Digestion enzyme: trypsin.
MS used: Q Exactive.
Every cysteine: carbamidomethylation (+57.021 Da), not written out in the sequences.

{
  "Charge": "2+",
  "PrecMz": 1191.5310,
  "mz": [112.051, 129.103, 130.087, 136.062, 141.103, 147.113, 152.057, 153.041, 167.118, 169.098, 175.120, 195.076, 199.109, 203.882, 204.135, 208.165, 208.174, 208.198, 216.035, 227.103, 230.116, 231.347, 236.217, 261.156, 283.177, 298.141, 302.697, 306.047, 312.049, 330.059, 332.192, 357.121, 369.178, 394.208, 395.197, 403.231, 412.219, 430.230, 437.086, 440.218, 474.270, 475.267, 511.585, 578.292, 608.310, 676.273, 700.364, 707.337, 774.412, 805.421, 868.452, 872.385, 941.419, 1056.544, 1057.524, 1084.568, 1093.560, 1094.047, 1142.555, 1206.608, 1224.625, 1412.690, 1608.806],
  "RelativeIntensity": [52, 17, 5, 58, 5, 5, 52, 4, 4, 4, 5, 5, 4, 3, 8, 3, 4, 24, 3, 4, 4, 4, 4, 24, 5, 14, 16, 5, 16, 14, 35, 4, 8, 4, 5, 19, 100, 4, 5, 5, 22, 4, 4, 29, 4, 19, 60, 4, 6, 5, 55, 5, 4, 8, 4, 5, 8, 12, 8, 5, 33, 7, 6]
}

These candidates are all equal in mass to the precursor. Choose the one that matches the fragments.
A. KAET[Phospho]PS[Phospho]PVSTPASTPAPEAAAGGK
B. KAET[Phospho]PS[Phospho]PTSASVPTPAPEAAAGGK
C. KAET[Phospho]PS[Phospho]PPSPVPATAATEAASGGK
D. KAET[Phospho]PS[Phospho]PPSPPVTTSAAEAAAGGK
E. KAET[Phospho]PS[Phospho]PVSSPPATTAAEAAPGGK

A
The counts of b and y ions that match are 12 for A, 9 for B, 4 for C, 7 for D and 6 for E.

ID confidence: fairly high
Runners-up: KAETPS[Phospho]PVST[Phospho]PASTPAPEAAAGGK (very low)
Peaks accounted for under the best match: [(412.219, "b4-H3PO4"), (700.364, "y8"), (868.452, "y10"), (332.192, "y4"), (1224.625, "y14"), (261.156, "y3"), (474.270, "y6"), (403.231, "y5"), (676.273, "b6-H3PO4"), (129.103, "y1-H2O"), (298.141, "int(APE)"), (204.135, "y2"), (1142.555, "prec-H3PO4^2"), (369.178, "int(APEA)"), (1056.544, "y12"), (1412.690, "y16"), (1608.806, "y18"), (130.087, "y1-NH3"), (147.113, "y1"), (872.385, "b8-H3PO4"), (141.103, "int(PA-CO)"), (1206.608, "y14-H2O"), (440.218, "int(PEAAA)"), (199.109, "int(TP)"), (169.098, "int(PA)"), (227.103, "int(PE)")]